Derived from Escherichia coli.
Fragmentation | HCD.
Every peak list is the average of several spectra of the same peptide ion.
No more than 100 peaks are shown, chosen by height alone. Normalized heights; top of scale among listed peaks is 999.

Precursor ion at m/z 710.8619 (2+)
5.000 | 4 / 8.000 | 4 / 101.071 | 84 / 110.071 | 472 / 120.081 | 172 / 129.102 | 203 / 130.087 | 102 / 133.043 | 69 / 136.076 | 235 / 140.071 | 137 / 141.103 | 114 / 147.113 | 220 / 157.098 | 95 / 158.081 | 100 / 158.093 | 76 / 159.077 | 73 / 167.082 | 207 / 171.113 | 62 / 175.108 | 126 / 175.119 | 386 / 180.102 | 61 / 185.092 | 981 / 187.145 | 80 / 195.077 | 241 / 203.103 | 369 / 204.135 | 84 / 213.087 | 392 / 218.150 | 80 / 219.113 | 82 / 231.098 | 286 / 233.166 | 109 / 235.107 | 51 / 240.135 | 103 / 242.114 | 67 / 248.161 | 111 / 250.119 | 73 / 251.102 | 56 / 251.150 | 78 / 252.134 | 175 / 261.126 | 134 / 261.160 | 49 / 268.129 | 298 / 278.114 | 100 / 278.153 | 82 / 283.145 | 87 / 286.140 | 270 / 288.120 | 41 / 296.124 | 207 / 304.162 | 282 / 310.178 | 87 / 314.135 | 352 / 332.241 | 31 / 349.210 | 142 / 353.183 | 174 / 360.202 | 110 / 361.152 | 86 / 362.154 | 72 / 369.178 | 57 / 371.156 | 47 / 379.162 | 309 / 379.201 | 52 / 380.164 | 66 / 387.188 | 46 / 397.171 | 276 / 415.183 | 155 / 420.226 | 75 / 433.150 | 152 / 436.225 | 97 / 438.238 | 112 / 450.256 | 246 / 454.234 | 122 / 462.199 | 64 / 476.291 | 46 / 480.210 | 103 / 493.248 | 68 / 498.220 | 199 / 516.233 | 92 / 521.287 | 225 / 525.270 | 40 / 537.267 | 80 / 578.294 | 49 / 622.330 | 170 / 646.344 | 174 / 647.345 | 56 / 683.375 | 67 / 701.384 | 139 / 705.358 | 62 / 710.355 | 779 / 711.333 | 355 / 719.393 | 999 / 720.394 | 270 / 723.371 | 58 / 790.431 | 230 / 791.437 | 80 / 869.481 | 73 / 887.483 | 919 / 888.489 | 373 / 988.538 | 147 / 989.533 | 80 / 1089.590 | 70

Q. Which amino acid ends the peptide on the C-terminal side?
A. Lysine, K.

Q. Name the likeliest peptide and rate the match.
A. ETTTTPAPTATTTK (secure)

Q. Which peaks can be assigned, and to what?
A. 147.113 (y(1)+), 248.161 (y(2)+), 349.210 (y(3)+), 450.256 (y(4)+), 521.287 (y(5)+), 719.393 (y(7)+), 360.202 (y(7)++), 790.431 (y(8)+), 887.483 (y(9)+), 988.538 (y(10)+), 1089.590 (y(11)+), 646.344 (y(13)++), 231.098 (b(2)+), 129.102 (y(1)-H2O+), 130.087 (y(1)-NH3+), 701.384 (y(7)-H2O+), 869.481 (y(9)-H2O+), 213.087 (b(2)-H2O+), 314.135 (b(3)-H2O+), 415.183 (b(4)-H2O+), 516.233 (b(5)-H2O+), 203.103 (a(2)+), 438.238 (int. PAPTA), 720.394 (y(7)+ isotope), 791.437 (y(8)+ isotope), 888.489 (y(9)+ isotope), 989.533 (y(10)+ isotope)